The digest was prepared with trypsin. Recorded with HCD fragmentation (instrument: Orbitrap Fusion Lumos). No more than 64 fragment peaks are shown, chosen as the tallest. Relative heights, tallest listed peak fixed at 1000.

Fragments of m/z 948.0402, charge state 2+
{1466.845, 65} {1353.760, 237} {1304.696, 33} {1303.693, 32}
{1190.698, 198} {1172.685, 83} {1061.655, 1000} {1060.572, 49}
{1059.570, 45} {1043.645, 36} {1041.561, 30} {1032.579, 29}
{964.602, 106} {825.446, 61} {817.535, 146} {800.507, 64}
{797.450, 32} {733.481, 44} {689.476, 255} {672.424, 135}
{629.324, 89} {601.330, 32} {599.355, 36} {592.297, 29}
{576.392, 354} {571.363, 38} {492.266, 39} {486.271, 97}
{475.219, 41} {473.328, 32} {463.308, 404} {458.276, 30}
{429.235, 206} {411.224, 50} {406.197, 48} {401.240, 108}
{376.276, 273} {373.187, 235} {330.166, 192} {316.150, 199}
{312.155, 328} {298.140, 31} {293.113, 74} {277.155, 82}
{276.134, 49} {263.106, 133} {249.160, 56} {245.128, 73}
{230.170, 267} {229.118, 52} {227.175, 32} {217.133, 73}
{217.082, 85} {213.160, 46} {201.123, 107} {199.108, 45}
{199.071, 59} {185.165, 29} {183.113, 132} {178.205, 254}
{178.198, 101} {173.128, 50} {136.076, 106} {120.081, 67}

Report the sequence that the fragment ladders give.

With m/z 948.0402 and charge 2+, the precursor has a neutral mass of 1894.066 Da.

From a start of water plus a proton (19.018), the y ions read from the C-terminal end:
y1 376.276: +357.258 = K(+229.16)
y2 463.308: +87.032 = S
y3 576.392: +113.084 = L/I
y4 689.476: +113.084 = L/I
y5 817.535: +128.059 = Q
y6 964.602: +147.067 = F
y7 1061.655: +97.053 = P
y8 1190.698: +129.043 = E
y9 1353.760: +163.062 = Y
y10 1466.845: +113.085 = L/I
From: last y ion; to: whole peptide (MH+); difference: 428.23 = a gap, left open

From the N-terminus, the b series, with one proton (1.007) as its origin:
b2 201.123: +200.116 = a gap that fits L/I + S, or T + V (order open)
b3 330.166: +129.043 = E
b4 429.235: +99.069 = V

These steps get as far as [200.116]EVLYEPFQLLSK(+229.16), leaving the gaps open. L = Leu or Ile.

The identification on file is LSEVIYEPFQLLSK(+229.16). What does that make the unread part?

The gap of 200.116 is LS, calculated 200.116.
Its calculated mass is 1894.065 Da, and the precursor gives 1894.066.

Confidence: 99%
What each peak is: y1 (376.276), y2 (463.308), y3 (576.392), y4 (689.476), y5 (817.535), y6 (964.602), y7 (1061.655), y8 (1190.698), y9 (1353.760), y10 (1466.845), b2 (201.123), b3 (330.166), b4 (429.235), y5-NH3 (800.507), y7-H2O (1043.645), y8-H2O (1172.685), b2-H2O (183.113), b3-H2O (312.155), b4-H2O (411.224), a2 (173.128), a4 (401.240), internal VI-CO (185.165), internal SE-H2O (199.071), internal VI (213.160), internal SE (217.082), internal PF-CO (217.133), internal LL (227.175), internal EV (229.118), internal PF (245.128), internal IY-CO (249.160), internal FQ (276.134), internal IY (277.155), internal YE (293.113), internal SEV-H2O (298.140), internal SEV (316.150), internal PFQ (373.187), internal IYE (406.197), internal PFQL (486.271), internal PFQLL (599.355), imm(F) (120.081), imm(Y) (136.076), whole tag (230.170)